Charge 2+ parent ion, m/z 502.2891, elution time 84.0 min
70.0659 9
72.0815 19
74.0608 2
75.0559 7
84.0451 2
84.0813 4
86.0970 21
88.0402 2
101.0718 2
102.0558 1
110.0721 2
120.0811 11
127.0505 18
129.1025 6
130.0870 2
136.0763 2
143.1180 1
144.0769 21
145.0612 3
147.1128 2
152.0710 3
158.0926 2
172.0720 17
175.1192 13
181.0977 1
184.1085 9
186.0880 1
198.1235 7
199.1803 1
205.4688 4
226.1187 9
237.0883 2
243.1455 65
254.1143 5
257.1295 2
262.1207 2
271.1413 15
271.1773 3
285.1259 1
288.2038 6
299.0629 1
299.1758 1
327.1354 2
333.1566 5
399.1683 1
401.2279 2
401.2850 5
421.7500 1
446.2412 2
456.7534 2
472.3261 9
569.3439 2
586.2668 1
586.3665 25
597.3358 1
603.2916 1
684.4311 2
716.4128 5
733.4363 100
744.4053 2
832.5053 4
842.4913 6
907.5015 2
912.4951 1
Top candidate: (+57.02)-NVFNALIR
Estimated confidence: very likely, 85%
Runners-up: something unlisted - long shot, 15%
Elemental formula: C45H74N14O12 | Calculated mass: 1002.5611 Da | Cleavages seen: 7 of 7 | Source protein: Mitochondrial 2-oxoglutarate/malate carrier protein (SLC25A11, Q02978) | Protein positions: 163-170
Fragment assignments:
70.0659 9 ?
72.0815 19 imm V
74.0608 2 ?
75.0559 7 ?
84.0451 2 ?
84.0813 4 ?
86.0970 21 imm L/I
88.0402 2 ?
101.0718 2 ?
102.0558 1 ?
110.0721 2 ?
120.0811 11 imm F
127.0505 18 ?
129.1025 6 ?
130.0870 2 ?
136.0763 2 ?
143.1180 1 ?
144.0769 21 a(1)
145.0612 3 ?
147.1128 2 ?
152.0710 3 ?
158.0926 2 y(1)-17
172.0720 17 b(1)
175.1192 13 y(1)
181.0977 1 ?
184.1085 9 ?
186.0880 1 NA internal
198.1235 7 ?
199.1803 1 ?
205.4688 4 ?
226.1187 9 ?
237.0883 2 ?
243.1455 65 a(2)
254.1143 5 b(2)-17
257.1295 2 ?
262.1207 2 FN internal
271.1413 15 b(2)
271.1773 3 y(2)-17
285.1259 1 ?
288.2038 6 y(2)
299.0629 1 ?
299.1758 1 ?
327.1354 2 ?
333.1566 5 FNA internal
399.1683 1 ?
401.2279 2 ?
401.2850 5 y(3)
421.7500 1 ?
446.2412 2 FNAL internal
456.7534 2 ?
472.3261 9 y(4)
569.3439 2 y(5)-17
586.2668 1 b(5)-17
586.3665 25 y(5)
597.3358 1 ?
603.2916 1 b(5)
684.4311 2 ?
716.4128 5 y(6)-17
733.4363 100 y(6)
744.4053 2 ?
832.5053 4 y(7)
842.4913 6 ?
907.5015 2 ?
912.4951 1 ?

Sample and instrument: Sample: Homo sapiens. The study examines how H3.3K27M oncohistones drive CREB5/ID1 expression to sustain stem-like states in diffuse intrinsic pontine glioma (DIPG) cells, and how CREB5 works with the chromatin remodeler BRG1. This dataset is an anti-Flag immunoprecipitation mass spectrometry experiment in DIPG cells, comparing a Flag-tagged bait with an empty vector control. Conditions of this sample: material: cells; extract: anti-Flag immunoprecipitation. Digestion was done with trypsin. MS2 spectra: HCD, acquired on Q Exactive HF.